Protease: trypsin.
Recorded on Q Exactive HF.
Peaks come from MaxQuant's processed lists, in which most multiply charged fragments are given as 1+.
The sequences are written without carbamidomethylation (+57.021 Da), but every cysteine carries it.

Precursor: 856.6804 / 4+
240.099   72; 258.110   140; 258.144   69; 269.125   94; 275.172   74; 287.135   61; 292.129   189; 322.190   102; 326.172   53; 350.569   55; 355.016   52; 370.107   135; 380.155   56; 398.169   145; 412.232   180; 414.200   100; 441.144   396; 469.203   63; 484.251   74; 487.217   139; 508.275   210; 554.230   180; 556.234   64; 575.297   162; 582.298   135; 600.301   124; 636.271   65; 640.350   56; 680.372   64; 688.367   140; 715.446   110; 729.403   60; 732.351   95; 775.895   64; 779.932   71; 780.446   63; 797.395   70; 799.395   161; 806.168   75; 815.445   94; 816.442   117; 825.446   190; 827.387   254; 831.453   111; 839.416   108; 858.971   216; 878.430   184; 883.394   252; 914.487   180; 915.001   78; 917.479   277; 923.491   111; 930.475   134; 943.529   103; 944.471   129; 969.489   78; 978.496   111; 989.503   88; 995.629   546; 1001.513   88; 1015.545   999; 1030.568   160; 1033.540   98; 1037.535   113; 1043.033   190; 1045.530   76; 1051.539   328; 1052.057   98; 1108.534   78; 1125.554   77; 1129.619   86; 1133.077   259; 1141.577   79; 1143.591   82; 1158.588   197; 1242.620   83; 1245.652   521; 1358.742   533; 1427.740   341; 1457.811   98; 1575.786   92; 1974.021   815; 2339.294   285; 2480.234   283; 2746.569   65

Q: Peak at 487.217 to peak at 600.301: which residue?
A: A gap of 113.084 fits leucine or isoleucine (L/I), residue mass 113.084.

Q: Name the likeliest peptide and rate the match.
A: {"SAGAEALSSAVSQYQEQSATVLSQLTQLYHQK": "almost certain"}

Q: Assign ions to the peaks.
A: {"y2": 275.172, "y3": 412.232, "y4": 575.297, "y5": 688.367, "y6": 816.442, "y7": 917.479, "y8": 1030.568, "y10": 1245.652, "y11": 1358.742, "y12": 1457.811, "y12^2+": 729.403, "y13^2+": 779.932, "y14^2+": 815.445, "y15^2+": 858.971, "y17": 1974.021, "y18^2+": 1051.539, "y19^2+": 1133.077, "y21": 2480.234, "b4": 287.135, "b6": 487.217, "b7": 600.301, "b11": 944.471, "y2-NH3": 258.144, "y6-NH3": 799.395, "y16-NH3^2+": 914.487, "y17-H2O^2+": 978.496, "y18-NH3^2+": 1043.033, "b4-H2O": 269.125, "b5-H2O": 398.169, "b6-H2O": 469.203, "b7-H2O": 582.298, "b10-H2O": 827.387, "int. QE-H2O": 240.099, "int. QE": 258.110, "int. QY": 292.129}

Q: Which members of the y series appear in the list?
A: y2, y3, y4, y5, y6, y7, y8, y10, y11, y12, y13, y14, y15, y17, y18, y19 and y21.